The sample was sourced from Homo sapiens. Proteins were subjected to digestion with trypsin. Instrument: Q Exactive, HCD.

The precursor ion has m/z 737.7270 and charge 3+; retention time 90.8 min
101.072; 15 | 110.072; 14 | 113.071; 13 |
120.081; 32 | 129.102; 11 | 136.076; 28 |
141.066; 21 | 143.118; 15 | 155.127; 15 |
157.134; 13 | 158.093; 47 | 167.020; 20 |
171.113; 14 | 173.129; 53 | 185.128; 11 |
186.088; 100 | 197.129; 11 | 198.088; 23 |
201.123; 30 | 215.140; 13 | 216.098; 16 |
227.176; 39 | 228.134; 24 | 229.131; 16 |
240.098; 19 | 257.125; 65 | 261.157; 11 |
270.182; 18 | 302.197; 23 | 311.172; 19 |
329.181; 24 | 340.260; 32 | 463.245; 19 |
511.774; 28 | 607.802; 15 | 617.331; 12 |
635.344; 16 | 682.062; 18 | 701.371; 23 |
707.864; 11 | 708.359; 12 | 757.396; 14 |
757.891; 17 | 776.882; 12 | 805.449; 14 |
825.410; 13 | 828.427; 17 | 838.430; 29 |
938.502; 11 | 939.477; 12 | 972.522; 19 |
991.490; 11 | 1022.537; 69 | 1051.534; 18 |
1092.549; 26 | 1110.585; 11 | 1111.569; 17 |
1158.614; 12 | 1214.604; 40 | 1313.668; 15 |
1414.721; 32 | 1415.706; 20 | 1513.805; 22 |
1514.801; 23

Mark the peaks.
- 155.127: y1 +K[+8.0142]
- 302.197: y2 +F
- 701.371: y6
- 838.430: y7 +H
- 1051.534: y9 +NV
- 1214.604: y10 +Y
- 607.802: y10(2+)
- 1313.668: y11 +V
- 1414.721: y12 +T
- 707.864: y12(2+)
- 1513.805: y13 +V
- 757.396: y13(2+)
- 186.088: b2 +NA
- 257.125: b3 +A
- 240.098: b3-17
- 158.093: a2
- 229.131: a3
- 157.134: int(AL-28)
- 173.129: int(VT-28)
- 185.128: int(AL)
- 197.129: int(TI-18)
- 198.088: int(NT-18)
- 201.123: int(VT)
- 215.140: int(TI)
- 216.098: int(NT)
- 228.134: int(LN)
- 311.172: int(LNT-18)
- 329.181: int(LNT)
- 101.072: immonium Q
- 110.072: immonium H
- 120.081: immonium F
- 136.076: immonium Y
- 1514.801: y13 iso1

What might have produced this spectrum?
1. NAALNTIVTVYNVHGDQVFK[+8.0142] 99%

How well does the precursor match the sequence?
The calculated m/z equals 737.7264; accordingly, the error equals +0.7 ppm.

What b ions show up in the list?
b2 and b3.